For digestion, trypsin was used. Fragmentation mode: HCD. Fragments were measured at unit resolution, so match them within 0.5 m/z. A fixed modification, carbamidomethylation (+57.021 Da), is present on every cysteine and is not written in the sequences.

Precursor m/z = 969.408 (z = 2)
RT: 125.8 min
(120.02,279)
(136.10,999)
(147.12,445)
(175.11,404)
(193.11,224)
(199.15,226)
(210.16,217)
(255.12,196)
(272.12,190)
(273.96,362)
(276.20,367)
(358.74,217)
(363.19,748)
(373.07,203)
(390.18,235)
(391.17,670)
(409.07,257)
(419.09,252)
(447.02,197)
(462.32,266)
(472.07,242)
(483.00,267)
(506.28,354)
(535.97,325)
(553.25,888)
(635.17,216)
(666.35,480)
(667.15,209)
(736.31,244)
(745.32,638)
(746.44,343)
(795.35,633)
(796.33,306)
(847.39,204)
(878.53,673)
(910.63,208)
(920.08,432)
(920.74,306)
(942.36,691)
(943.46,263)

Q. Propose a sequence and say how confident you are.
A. ESGYSDDEIM[+15.9949]ELW[+3.9949]STR
Confidence in the match: highly likely

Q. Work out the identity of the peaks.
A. immonium Y (136.10), y4 (553.25), y3 (363.19), y7 (942.36), y6 (795.35), y5 (666.35), y1 (175.11), y2 (276.20), b3 (273.96), y6+i (796.33), y7+i (943.46), a4 (409.07), b4-H2O (419.09), b7-H2O (736.31), b2-H2O (199.15), y5+i (667.15)

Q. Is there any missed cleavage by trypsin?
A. No missed sites.

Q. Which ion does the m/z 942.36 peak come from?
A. The signal at m/z 942.36 is annotated y7: the last 7 residues (MELWSTR), charge 1+.

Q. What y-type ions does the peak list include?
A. y1, y2, y3, y4, y5, y6 and y7.

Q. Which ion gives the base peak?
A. The identity of the m/z 136.10 peak is immonium Y: the immonium ion of tyrosine.